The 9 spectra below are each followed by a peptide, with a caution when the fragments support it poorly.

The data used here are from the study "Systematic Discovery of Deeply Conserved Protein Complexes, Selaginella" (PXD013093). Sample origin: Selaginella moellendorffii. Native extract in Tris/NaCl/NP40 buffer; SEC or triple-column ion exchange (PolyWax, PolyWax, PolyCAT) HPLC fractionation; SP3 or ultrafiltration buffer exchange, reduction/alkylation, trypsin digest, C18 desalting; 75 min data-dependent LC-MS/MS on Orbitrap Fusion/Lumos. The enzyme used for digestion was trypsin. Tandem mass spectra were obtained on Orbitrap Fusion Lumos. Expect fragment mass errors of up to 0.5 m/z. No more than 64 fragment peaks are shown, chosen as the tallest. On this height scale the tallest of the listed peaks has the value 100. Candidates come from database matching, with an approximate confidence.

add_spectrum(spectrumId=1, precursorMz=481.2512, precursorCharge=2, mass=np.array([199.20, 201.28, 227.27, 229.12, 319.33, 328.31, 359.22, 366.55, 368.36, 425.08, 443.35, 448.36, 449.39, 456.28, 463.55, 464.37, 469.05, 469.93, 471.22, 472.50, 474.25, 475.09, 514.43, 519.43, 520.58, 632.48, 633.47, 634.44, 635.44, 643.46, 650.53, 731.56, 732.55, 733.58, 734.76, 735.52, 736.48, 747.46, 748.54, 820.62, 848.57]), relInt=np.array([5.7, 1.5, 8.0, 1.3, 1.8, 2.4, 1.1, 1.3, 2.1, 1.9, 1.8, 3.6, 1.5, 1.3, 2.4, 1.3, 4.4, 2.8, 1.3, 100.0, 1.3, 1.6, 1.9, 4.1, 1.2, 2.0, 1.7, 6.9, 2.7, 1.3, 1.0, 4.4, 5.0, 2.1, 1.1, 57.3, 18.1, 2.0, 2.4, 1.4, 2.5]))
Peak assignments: [(448.36, "y4"), (519.43, "y5 +A"), (634.44, "y6 +D"), (735.52, "y7 +T"), (368.36, "y7(2+)"), (848.57, "y8 +L"), (227.27, "b2 +IL"), (328.31, "b3 +T"), (199.20, "a2"), (472.50, "precursor-H2O(2+)"), (449.39, "y4+i"), (520.58, "y5+i"), (635.44, "y6+i"), (736.48, "y7+i")]
Proposed peptides:
1. ILTDAESGR (confident)
Modifications: none; Backbone bonds with an ion: 5 of 8; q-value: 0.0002; Protein's organism: Selaginella moellendorffii; Order taken from the database: E6-R9

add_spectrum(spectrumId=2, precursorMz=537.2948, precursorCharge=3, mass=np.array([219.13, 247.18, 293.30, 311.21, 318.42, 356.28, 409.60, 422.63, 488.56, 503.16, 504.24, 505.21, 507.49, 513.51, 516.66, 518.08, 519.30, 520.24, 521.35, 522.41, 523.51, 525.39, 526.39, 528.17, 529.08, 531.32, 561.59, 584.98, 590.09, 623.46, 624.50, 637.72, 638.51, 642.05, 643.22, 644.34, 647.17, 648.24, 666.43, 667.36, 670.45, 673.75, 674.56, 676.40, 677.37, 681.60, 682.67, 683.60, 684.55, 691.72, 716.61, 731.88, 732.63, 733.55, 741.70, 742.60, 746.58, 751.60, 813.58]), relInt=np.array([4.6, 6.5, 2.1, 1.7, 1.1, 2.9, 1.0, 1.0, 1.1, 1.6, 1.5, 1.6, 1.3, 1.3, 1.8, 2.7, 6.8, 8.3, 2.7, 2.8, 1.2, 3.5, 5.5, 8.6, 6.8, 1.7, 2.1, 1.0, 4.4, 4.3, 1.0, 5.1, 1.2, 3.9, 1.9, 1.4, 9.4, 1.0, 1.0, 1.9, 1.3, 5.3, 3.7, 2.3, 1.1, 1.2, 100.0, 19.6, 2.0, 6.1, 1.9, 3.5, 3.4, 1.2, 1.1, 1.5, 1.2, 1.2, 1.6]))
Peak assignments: [(526.39, "y4"), (623.46, "y5 +P"), (518.08, "y9(2+)"), (561.59, "y10(2+) +S"), (590.09, "y11(2+) +G"), (647.17, "y12(2+) +N"), (682.67, "y13(2+) +A"), (731.88, "y14(2+) +V"), (247.18, "b2 +FV"), (219.13, "a2"), (624.50, "y5+i")]
Proposed peptides:
1. FVANGSGLLQPHELK (confident)
Modifications: none; Backbone bonds with an ion: 8 of 14; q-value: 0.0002; Protein's organism: Selaginella moellendorffii; Order taken from the database: G7-Q10, H12-K15

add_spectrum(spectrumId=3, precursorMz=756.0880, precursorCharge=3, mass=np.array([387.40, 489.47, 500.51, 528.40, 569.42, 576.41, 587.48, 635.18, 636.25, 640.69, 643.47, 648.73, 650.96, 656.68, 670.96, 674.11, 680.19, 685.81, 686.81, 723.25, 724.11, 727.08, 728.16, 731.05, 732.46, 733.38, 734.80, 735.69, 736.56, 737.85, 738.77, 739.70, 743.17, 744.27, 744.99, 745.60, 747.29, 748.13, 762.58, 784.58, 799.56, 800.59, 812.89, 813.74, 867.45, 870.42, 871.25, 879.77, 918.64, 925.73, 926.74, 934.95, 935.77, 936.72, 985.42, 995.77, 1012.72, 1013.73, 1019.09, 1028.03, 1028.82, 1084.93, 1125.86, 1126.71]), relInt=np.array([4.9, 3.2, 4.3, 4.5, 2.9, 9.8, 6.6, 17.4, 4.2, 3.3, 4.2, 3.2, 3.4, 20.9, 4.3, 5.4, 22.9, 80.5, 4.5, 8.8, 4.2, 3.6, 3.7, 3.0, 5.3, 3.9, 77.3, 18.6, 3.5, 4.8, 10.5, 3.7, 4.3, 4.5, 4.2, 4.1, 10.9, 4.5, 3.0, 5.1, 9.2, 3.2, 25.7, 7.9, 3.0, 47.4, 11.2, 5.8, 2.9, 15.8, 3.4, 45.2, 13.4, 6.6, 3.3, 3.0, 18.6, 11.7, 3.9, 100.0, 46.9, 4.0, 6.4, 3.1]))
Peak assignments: [(734.80, "y14(2+)"), (812.89, "y16(2+) +GV"), (870.42, "y17(2+) +D"), (934.95, "y18(2+) +E"), (1028.03, "y19(2+) +W"), (723.25, "y20(3+) +L"), (528.40, "b4"), (925.73, "y18-H2O(2+)"), (685.81, "y13(2+) or y19(3+)"), (799.56, "b15(2+) or b7")]
Proposed peptides:
1. VLWEDGVPVGYGDPLIALKPK (probable)
Modifications: none; Backbone bonds with an ion: 6 of 20; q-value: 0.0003; Protein's organism: Selaginella moellendorffii; Order taken from the database: G6-V7, P8-K21

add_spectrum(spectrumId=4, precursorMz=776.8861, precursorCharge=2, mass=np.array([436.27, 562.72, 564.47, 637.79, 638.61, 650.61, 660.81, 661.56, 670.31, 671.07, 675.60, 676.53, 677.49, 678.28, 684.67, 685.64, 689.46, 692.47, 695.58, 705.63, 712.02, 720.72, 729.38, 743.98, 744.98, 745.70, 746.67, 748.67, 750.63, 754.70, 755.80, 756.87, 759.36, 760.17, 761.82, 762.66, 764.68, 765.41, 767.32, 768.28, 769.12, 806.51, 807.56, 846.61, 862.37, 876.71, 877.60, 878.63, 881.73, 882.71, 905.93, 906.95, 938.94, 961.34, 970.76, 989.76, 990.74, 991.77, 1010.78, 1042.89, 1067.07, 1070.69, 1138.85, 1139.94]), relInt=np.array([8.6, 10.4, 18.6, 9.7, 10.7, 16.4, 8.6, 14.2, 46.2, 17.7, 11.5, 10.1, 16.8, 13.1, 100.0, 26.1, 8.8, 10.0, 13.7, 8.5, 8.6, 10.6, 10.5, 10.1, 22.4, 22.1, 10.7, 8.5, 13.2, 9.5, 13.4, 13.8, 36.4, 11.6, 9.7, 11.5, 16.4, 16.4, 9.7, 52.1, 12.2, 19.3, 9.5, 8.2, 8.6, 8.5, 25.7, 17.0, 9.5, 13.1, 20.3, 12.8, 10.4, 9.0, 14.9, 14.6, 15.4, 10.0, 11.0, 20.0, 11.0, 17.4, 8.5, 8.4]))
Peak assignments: [(436.27, "y3 +NM(ox)R"), (564.47, "y4 +Q"), (677.49, "y5 +I"), (806.51, "y6 +E"), (877.60, "y7 +A"), (990.74, "y8 +I"), (989.76, "b9"), (768.28, "precursor-H2O(2+)"), (807.56, "y6+i"), (878.63, "y7+i"), (991.77, "y8+i")]
Proposed peptides:
1. FMVGQIAEIQNM(ox)R (confident)
Modifications: oxidation on M12; Backbone bonds with an ion: 6 of 12; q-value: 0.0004; Order taken from the database: F1-Q5, N11-R13

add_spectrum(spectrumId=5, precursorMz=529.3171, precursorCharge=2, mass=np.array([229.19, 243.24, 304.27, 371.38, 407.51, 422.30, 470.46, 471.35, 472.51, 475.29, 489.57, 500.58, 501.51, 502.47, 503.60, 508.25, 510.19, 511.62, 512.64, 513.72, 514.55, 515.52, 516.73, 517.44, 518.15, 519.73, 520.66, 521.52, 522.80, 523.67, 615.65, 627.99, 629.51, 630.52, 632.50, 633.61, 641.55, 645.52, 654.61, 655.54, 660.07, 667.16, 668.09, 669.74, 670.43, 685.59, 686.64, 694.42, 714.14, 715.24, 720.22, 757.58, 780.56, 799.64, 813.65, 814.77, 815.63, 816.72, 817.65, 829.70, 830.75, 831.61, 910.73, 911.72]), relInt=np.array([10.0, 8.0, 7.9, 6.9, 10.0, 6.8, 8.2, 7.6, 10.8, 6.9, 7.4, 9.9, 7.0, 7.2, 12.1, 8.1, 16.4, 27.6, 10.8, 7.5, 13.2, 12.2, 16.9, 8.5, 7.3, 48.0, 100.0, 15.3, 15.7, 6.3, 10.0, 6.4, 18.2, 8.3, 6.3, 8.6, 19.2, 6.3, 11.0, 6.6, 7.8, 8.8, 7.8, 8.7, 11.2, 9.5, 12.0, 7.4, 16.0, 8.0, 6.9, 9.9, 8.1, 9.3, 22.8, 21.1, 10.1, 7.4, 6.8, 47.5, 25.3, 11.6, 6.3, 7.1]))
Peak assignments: [(629.51, "y5"), (829.70, "y7 +SI"), (229.19, "b2 +VE"), (670.43, "b6"), (911.72, "b8 +LQ"), (371.38, "y3-NH3"), (520.66, "precursor-H2O(2+)"), (630.52, "y5+i"), (830.75, "y7+i")]
Proposed peptides:
1. VESIQLLQK (probable)
Modifications: none; Backbone bonds with an ion: 4 of 8; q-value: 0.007; Order taken from the database: V1-E2, S3-I4, Q5-L6, L7-Q8

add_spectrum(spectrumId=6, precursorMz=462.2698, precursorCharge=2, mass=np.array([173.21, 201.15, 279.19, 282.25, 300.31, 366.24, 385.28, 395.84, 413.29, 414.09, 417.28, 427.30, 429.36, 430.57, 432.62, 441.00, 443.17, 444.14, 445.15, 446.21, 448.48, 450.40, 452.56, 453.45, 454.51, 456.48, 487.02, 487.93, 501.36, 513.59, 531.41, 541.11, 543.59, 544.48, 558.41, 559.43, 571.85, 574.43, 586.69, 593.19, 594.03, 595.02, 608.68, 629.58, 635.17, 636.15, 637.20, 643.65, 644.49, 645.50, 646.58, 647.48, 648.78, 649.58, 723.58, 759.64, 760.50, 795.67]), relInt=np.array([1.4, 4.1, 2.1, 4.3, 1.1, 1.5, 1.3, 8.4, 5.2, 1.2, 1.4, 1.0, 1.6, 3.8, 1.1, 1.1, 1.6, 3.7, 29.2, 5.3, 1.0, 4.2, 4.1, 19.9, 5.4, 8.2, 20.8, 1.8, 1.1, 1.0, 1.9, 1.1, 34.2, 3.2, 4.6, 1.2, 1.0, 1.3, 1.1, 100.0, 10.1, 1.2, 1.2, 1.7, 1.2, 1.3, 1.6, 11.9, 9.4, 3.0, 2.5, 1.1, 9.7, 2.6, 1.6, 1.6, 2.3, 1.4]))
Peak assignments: [(430.57, "y4"), (543.59, "y5 +I"), (593.19, "b5"), (201.15, "y2-NH3"), (413.29, "y4-NH3"), (760.50, "b7-NH3"), (453.45, "precursor-H2O(2+)"), (544.48, "y5+i"), (594.03, "b5+i")]
Proposed peptides:
1. EHNIVLAK (unlikely)

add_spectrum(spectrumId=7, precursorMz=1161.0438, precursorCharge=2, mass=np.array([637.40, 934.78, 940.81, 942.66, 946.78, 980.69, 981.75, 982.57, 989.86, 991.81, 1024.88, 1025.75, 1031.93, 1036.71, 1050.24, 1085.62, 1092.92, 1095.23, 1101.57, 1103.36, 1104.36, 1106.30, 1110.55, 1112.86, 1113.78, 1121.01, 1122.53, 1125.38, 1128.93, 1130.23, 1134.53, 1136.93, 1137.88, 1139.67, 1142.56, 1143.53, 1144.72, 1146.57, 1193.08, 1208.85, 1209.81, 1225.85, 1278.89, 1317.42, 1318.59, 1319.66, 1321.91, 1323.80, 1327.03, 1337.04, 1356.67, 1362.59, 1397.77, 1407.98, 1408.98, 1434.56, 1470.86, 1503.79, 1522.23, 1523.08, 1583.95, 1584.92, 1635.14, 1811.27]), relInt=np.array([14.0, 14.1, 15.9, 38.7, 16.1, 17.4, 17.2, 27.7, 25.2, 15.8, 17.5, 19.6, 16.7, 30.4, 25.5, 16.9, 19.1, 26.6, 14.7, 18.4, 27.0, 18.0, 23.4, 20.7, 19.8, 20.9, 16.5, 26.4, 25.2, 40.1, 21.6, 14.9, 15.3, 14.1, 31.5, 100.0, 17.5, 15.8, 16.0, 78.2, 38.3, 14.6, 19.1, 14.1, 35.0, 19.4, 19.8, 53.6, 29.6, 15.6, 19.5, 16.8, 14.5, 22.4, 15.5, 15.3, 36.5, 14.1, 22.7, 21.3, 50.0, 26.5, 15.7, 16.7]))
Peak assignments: [(982.57, "y8"), (1208.85, "y10 +PE"), (1323.80, "y11 +D"), (1470.86, "y12 +M(ox)"), (1583.95, "y13 +L"), (1104.36, "y19(2+)"), (980.69, "b9-H2O"), (1321.91, "b12-H2O"), (1209.81, "y10+i"), (1584.92, "y13+i")]
Proposed peptides:
1. NPDLANLLM(ox)DPEFATEMVER (probable)
Modifications: oxidation on M9; Backbone bonds with an ion: 6 of 19; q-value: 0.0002; Protein's organism: Selaginella moellendorffii; Order taken from the database: P2-L7, P11-E12, F13-R20

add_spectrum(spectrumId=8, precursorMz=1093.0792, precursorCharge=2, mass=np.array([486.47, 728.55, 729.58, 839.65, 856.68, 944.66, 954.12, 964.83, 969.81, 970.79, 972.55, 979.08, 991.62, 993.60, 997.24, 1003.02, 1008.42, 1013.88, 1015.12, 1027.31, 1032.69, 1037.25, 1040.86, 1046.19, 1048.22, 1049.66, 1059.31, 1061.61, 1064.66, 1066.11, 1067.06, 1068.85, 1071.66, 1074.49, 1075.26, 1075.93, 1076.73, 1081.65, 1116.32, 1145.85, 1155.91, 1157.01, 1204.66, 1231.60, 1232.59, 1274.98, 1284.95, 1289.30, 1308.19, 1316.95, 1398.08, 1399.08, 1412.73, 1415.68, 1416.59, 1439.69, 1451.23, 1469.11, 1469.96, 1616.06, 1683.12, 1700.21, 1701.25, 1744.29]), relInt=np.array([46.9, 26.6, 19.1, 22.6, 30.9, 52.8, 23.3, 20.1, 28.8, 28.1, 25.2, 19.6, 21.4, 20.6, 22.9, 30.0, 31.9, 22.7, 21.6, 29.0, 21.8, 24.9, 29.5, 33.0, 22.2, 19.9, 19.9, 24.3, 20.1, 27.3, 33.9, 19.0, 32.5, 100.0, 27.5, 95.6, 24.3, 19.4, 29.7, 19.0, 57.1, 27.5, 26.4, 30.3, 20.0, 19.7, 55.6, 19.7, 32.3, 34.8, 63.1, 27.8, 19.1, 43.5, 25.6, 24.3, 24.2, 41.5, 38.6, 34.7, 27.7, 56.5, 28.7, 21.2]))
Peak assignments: [(486.47, "y4"), (728.55, "y7 +NGA"), (856.68, "y8 +Q"), (969.81, "y9 +L"), (1040.86, "y10 +A"), (1155.91, "y11 +D"), (1284.95, "y12 +E"), (1398.08, "y13 +L"), (1469.11, "y14 +A"), (1616.06, "y15 +F"), (1744.29, "y17 +GA"), (1145.85, "b11"), (1700.21, "b17"), (839.65, "y8-NH3"), (1013.88, "b10-NH3"), (1683.12, "b17-NH3"), (1157.01, "y11+i"), (1399.08, "y13+i"), (1469.96, "y14+i"), (1701.25, "b17+i")]
Proposed peptides:
1. QLSLGAFALEDALQNGAPIEK (confident)
Modifications: none; Backbone bonds with an ion: 11 of 20; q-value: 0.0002; Order taken from the database: Q1-L4, G5-A6, N15-A17, P18-K21

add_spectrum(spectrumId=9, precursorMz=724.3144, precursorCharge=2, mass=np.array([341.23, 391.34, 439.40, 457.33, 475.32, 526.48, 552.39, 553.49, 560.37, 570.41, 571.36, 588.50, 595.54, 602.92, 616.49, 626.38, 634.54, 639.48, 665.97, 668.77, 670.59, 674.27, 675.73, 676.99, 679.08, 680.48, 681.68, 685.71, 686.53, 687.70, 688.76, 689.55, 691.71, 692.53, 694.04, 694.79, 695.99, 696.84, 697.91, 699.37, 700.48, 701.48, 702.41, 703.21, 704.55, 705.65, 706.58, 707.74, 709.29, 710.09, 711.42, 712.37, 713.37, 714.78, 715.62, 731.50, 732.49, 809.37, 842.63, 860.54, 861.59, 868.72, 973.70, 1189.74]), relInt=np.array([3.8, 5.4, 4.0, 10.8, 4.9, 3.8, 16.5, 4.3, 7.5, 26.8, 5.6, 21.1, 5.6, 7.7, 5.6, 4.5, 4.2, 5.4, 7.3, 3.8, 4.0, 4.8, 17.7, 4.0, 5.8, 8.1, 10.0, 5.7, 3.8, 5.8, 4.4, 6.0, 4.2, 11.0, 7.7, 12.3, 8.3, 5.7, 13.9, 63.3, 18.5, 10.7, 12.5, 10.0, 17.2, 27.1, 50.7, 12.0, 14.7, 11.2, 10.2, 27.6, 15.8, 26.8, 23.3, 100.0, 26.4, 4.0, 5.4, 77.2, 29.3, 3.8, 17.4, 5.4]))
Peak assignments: [(391.34, "y3 +ESR"), (634.54, "y5 +NE"), (731.50, "y6 +P"), (860.54, "y7 +E"), (973.70, "y8 +L"), (1189.74, "y10 +DT"), (595.54, "y10(2+)"), (475.32, "b4"), (588.50, "b5 +L"), (616.49, "y5-H2O"), (842.63, "y7-H2O"), (457.33, "b4-H2O"), (570.41, "b5-H2O"), (699.37, "b6-H2O"), (560.37, "a5"), (689.55, "a6"), (571.36, "b5-H2O+i"), (700.48, "b6-H2O+i"), (732.49, "y6+i"), (861.59, "y7+i")]
Proposed peptides:
1. EEDTLEPNEESR (confident)
Modifications: none; Backbone bonds with an ion: 6 of 11; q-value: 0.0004; Protein's organism: Selaginella moellendorffii; Order taken from the database: D3-T4, N8-E9, E10-R12